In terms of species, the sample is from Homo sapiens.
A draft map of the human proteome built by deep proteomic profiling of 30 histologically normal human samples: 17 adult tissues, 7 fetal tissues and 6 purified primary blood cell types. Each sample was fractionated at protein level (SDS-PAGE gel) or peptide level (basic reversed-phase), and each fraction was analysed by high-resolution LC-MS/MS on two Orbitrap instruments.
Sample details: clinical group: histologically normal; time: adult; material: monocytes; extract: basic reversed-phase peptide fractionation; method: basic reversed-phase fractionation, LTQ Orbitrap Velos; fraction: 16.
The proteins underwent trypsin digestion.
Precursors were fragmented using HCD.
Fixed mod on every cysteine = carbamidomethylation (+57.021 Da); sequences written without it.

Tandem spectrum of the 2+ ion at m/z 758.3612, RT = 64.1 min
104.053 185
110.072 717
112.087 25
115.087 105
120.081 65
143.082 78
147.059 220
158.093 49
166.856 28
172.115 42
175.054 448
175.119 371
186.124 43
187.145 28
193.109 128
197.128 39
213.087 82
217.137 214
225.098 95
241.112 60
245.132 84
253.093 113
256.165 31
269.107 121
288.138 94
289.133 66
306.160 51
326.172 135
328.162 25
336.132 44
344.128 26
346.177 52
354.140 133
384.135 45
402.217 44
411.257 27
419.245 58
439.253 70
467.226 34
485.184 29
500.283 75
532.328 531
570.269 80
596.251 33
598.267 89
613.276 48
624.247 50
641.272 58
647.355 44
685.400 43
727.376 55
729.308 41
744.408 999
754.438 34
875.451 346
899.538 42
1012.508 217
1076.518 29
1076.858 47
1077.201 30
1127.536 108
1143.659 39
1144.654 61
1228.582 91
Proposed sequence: [+43.0058]-MLTDHMPDILMR, 0.99
Mods: carbamylation on the N-terminus | Calculated mass: 1514.7044 Da | Precursor mass error: +2.3 ppm | Protein: Diacylglycerol lipase-beta (DAGLB, Q8NCG7) | Organism: Homo sapiens | Measured neutral mass: 1514.708 Da | Residues the ladder does not order: none
Ions assigned: y1 175.119 | y2 306.160 | y3 419.245 | y4 532.328 | y5 647.355 | y6 744.408 | y7 875.451 | y8 1012.508 | y9 1127.536 | y10 1228.582 | b1 175.054 | b2 288.138 | b5 641.272 | y1-NH3 158.093 | y2-NH3 289.133 | y3-NH3 402.217 | y6-NH3 727.376 | a1 147.059 | a5 613.276 | int PD 213.087 | int LM-CO 217.137 | int DH-CO 225.098 | int HM-CO 241.112 | int LM 245.132 | int DH 253.093 | int HM 269.107 | int PDI 326.172 | int TDH-H2O 336.132 | int MPD 344.128 | int TDH 354.140 | int DHM 384.135 | int PDIL 439.253 | int LTDH 467.226 | int TDHM 485.184 | imm. M 104.053 | imm. H 110.072 | imm. R-NH3 112.087